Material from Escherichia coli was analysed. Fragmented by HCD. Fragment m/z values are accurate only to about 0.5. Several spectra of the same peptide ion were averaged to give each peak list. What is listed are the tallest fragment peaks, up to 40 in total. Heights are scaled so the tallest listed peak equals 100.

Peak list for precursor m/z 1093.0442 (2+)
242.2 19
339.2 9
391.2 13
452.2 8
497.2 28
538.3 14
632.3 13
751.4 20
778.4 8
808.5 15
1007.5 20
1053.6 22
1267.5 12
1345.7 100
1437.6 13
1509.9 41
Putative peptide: QITGNYYPELAALNVEN[+0.9840]FK
ID confidence: about even
Alternatives: QITGNYYPELAALN[+0.9840]VENFK, less likely
The fragments leave the site open.
Peak identities (first sequence):
538.3 → y(4)+
751.4 → y(6)+ +NV
1345.7 → y(12)+
242.2 → b(2)+ +QI
391.2 → y(3)-H2O+
497.2 → b(5)-NH3+